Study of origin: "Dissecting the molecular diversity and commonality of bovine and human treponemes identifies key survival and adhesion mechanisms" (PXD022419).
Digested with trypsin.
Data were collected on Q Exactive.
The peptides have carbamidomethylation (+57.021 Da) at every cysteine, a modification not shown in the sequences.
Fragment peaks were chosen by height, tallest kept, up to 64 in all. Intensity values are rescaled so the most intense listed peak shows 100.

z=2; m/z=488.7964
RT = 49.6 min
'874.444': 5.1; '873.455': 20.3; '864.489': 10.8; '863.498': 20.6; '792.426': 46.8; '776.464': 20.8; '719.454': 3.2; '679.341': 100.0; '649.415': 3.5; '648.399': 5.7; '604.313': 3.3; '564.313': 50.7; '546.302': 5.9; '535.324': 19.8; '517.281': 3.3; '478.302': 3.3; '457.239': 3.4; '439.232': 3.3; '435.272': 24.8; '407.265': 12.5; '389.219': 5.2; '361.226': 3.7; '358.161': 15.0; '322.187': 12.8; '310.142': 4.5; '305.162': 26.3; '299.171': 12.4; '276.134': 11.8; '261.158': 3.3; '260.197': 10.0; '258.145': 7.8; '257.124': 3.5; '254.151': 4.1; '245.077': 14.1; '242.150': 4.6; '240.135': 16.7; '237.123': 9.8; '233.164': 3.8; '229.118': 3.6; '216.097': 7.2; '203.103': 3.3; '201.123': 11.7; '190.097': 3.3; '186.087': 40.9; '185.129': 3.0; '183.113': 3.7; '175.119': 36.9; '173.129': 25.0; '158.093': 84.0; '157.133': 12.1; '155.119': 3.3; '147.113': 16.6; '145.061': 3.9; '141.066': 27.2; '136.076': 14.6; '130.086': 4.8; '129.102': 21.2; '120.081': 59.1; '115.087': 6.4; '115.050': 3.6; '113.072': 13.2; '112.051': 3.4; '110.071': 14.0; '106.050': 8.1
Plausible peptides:
1. LSGAIGAFLK: confident, 99%
Modified residues: none
Formula: C46H77N11O12
Precursor error: +3.0 ppm
Explained intensity: 29%
Measured neutral mass: 975.578 Da
Fragment annotation: y1 = 147.113 | y2 = 260.197 | y3 = 407.265 | y4 = 478.302 | y5 = 535.324 | y8 = 776.464 | y9 = 863.498 | b2 = 201.123 | b3 = 258.145 | y1-H2O = 129.102 | y1-NH3 = 130.086 | b2-H2O = 183.113 | b3-H2O = 240.135 | a2 = 173.129 | internal-SGA = 216.097 | internal-GAI = 242.150 | internal-GAF = 276.134 | internal-IGAF = 389.219 | F immonium = 120.081
Likely co-fragmented peptide: NAIDEIFR, charge 2, m/z 489.26; its peaks: y1 = 175.119 | b2 = 186.087 | b3 = 299.171 | y2 = 322.187 | y3 = 435.272 | y4 = 564.313 | y5 = 679.341 | y6 = 792.426